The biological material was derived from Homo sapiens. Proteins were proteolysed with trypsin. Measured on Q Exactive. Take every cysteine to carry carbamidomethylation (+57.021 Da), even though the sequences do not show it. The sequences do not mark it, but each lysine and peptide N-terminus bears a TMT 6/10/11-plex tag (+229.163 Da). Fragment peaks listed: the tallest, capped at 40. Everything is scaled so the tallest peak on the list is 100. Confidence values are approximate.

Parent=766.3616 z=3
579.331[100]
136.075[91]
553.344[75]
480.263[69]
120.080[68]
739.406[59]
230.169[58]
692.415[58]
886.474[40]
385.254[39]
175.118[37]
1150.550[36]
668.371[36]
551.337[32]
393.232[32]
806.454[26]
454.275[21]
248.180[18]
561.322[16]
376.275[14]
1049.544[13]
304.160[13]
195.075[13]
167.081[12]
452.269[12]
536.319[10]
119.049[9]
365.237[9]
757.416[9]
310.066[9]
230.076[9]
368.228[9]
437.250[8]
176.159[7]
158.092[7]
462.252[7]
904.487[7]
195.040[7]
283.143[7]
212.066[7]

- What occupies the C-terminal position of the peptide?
  Arginine, symbol R.

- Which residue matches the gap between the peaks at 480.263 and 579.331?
  That is a gap of 99.068, so it matches valine (V) (residue mass 99.068).

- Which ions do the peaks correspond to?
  [(120.080, "imm. F"), (136.075, "imm. Y"), (158.092, "y1-NH3"), (175.118, "y1"), (230.076, "internal ND"), (230.169, "whole tag"), (365.237, "a1"), (368.228, "y3-NH3"), (385.254, "y3"), (393.232, "b1"), (452.269, "a2"), (454.275, "y4-H3PO4"), (462.252, "b2-H2O"), (480.263, "b2"), (551.337, "a3"), (553.344, "y5-H3PO4"), (561.322, "b3-H2O"), (579.331, "b3"), (668.371, "y6-H3PO4"), (692.415, "b4"), (739.406, "y7-H3PO4"), (806.454, "b5"), (886.474, "y8-H3PO4"), (1049.544, "y9-H3PO4"), (1150.550, "b8")]

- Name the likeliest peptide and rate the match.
  YSVLNNDDYFADVS(ph)PLR
Probability: 99%

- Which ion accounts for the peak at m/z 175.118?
  m/z 175.118 is identified as y1, representing the last residue (R), charge 1+.

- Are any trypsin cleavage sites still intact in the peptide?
  It has none.

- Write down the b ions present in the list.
  b1, b2, b3, b4, b5 and b8.

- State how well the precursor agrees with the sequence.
  The theoretical m/z is 766.3611, which gives an error of +0.6 ppm.